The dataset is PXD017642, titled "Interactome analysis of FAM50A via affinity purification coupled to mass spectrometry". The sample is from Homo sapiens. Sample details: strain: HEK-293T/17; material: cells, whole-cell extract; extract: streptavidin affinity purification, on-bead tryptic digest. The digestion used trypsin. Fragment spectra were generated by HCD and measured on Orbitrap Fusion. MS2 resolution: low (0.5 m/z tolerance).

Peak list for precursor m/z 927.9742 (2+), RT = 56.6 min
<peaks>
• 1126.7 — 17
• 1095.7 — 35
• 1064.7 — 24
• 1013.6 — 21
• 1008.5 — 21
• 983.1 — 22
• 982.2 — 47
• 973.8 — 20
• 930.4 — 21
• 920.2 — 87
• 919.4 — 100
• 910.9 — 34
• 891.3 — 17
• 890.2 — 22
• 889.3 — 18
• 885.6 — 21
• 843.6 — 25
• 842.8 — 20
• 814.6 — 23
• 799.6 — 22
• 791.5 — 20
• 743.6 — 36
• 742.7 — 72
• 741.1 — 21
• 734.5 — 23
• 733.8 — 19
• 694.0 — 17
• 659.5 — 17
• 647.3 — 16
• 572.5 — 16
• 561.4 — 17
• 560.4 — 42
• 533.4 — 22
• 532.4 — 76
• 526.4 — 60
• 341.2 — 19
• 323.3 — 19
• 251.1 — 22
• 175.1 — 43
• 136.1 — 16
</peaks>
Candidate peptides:
- GLSNPNELQAAIDSNRR	0.99
Modifications: none; Theoretical neutral mass: 1853.9344 Da; Mass error: -0.3 ppm; Cleavages seen: 8 of 16; Protein match: AT-rich interactive domain-containing protein 3A (ARID3A, Q99856); Residues: 331-347
Interpreted peaks:
919.4	precursor-H2O^2
532.4	y4
742.7	y13^2
175.1	y1
1095.7	b11
814.6	y7-NH3
533.4	y4 isotope
799.6	y14^2
885.6	y8-NH3
1013.6	y9-NH3
1126.7	y10-NH3
694.0	y12^2
572.5	y10^2
647.3	y5